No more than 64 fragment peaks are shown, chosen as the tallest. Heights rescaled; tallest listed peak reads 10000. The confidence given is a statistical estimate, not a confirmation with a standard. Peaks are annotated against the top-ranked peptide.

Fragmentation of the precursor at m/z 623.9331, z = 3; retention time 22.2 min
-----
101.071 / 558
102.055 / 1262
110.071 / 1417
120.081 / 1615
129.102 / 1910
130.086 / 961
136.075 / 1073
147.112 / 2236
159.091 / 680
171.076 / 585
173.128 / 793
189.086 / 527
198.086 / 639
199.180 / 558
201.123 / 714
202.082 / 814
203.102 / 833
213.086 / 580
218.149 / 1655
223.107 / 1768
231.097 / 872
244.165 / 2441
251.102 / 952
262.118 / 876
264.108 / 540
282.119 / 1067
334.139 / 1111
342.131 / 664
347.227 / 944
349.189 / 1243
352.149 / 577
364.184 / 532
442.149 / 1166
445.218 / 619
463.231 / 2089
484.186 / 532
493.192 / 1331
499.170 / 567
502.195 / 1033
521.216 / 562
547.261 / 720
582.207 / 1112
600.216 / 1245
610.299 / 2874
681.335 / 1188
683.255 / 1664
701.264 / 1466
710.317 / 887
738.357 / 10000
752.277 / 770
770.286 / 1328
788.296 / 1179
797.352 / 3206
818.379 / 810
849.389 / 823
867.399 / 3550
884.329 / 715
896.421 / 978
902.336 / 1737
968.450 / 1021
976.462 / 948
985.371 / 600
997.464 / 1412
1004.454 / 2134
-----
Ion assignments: imm(E) 102.055, imm(H) 110.071, imm(F) 120.081, y1-H2O 129.102, y1-NH3 130.086, y1 147.112, internal-TS-H2O 171.076, internal-TS 189.086, y2-NH3 201.123, internal-SN 202.082, internal-TT 203.102, internal-TE-H2O 213.086, y2 218.149, internal-TE 231.097, internal-FN 262.118, b3-H2O 264.108, b3 282.119, b7-H2O++ 342.131, y3 349.189, b4 442.149, y4-H2O 445.218, y4 463.231, b10-H2O++ 493.192, b5 499.170, b10++ 502.195, b6-H2O 582.207, b6 600.216, y5 610.299, y6 681.335, b7-H2O 683.255, b7 701.264, y7 738.357, b8-H2O 770.286, b8 788.296, y8-H2O 849.389, y8 867.399, b9-H2O 884.329, b9 902.336, y9 968.450, b10-H2O 985.371
Proposed sequence: GSHC[+57.0215]GTTSNTEGAFNMAK [almost certain]
PTMs: carbamidomethylation on C4 | Chemical formula: C74H116N24O29S2 | Calculated monoisotopic mass: 1868.7781 Da | Error: -0.4 ppm | Intensity explained: 69% | Cleavages seen: 15 of 17 | Protein match: Uncharacterized protein LOC116308546 (LOC116308546, A0A6P8JEN2) | Position in protein: 153-170 | Observed mass: 1868.777 Da

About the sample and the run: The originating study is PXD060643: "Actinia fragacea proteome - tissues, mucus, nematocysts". Material from Actinia fragacea was analysed. Sample details: material: nematocysts; extract: SDT buffer protein extract, trypsin digest. Proteins were subjected to digestion with trypsin. Measurements were performed with Q Exactive HF as the instrument.